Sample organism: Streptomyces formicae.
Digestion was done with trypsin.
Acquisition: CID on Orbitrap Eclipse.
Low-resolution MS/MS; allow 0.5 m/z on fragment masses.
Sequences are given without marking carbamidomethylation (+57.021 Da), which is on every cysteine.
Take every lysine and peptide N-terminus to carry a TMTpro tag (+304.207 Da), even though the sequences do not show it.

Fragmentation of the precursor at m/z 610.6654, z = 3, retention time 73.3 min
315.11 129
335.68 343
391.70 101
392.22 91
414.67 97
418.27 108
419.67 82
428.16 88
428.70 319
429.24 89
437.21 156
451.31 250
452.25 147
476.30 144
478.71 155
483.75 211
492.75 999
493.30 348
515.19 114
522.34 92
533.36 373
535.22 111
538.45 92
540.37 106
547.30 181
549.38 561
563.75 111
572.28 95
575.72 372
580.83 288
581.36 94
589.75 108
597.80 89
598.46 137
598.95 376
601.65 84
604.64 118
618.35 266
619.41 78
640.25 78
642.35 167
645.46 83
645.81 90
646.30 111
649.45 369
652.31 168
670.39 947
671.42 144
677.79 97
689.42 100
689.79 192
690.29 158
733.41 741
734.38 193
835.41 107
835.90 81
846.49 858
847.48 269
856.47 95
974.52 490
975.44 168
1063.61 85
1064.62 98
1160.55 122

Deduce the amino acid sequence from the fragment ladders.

Neutral mass 1828.974 Da (precursor m/z 610.6654, 3+).

Reading from the C-terminal end, the y series starts at water plus a proton (19.018):
y(n) 476.30: +457.28 = an unassigned stretch
y(n) 547.30: +71.00 = A
y(n) 618.35: +71.05 = A
y(n) 733.41: +115.06 = D
y(n) 846.49: +113.08 = L/I
y(n) 974.52: +128.03 = Q
y(n) 1160.55: +186.03 = W
Last y -> MH+ (whole peptide): 669.43 = an unassigned stretch

Series: b; read from: N-terminus; start: a proton (1.007):
b1 418.27: +417.26 = L/I with the terminal +304.21
b2 533.36: +115.09 = D
b3 670.39: +137.03 = H
b4 856.47: +186.08 = W

From these steps alone: LDHWQLDAA[gap 457.28]. Leu and Ile weigh the same, so both are written L.

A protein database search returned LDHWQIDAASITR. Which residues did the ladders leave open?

The gap of 457.28 is SITR, calculated 457.265.
The peptide's calculated mass is 1828.976 Da.

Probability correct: 99%
Fragment annotation:
mz,ion
476.30,y4
547.30,y5 +A
618.35,y6 +A
733.41,y7 +D
846.49,y8 +I
974.52,y9 +Q
1160.55,y10 +W
580.83,y10 2+
649.45,y11 2+ +H
418.27,b1 +L
533.36,b2 +D
670.39,b3 +H
335.68,b3 2+
856.47,b4 +W
428.70,b4 2+
492.75,b5 2+ +Q
549.38,b6 2+ +I
677.79,b9 2+ +DAA
640.25,y11-H2O 2+
540.37,b6-H2O 2+
597.80,b7-H2O 2+
642.35,a3 or b8 2+
619.41,y6 isotope
671.42,b3 isotope
734.38,y7 isotope
847.48,y8 isotope
975.44,y9 isotope